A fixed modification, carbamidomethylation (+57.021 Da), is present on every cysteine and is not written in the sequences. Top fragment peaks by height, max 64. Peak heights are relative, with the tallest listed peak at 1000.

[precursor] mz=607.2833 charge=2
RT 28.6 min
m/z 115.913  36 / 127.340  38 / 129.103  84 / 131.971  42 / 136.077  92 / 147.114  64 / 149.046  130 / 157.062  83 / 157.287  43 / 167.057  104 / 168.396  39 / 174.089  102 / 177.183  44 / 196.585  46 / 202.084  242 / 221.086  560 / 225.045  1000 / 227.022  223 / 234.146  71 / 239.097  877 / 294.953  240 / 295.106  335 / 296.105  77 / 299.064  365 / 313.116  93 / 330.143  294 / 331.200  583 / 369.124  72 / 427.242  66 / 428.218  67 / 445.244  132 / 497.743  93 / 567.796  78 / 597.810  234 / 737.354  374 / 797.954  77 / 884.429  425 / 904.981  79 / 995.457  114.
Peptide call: NSQFYENPSK - very strong, 99%
Molecular formula: C53H76N14O19 | Calculated mass: 1212.5411 Da | Error: +9.0 ppm | Intensity explained: 37% | Bond coverage: 7 of 9 | Protein: Serine/threonine-protein phosphatase CPPED1 (CPPED1, Q9BRF8) | Residues: 164-173 | Organism: Homo sapiens | Residues the ladder does not order: N1-S2, Y5-E6
Marked peaks: 129.103 = y1-H2O, 136.077 = imm. Y, 147.114 = y1, 174.089 = a2, 202.084 = b2, 234.146 = y2, 313.116 = b3-NH3, 330.143 = b3, 331.200 = y3, 428.218 = y4-NH3, 445.244 = y4, 497.743 = y8-H2O++, 737.354 = y6, 884.429 = y7, 995.457 = y8-NH3

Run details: The origin of the sample is Homo sapiens. Acquired with HCD fragmentation.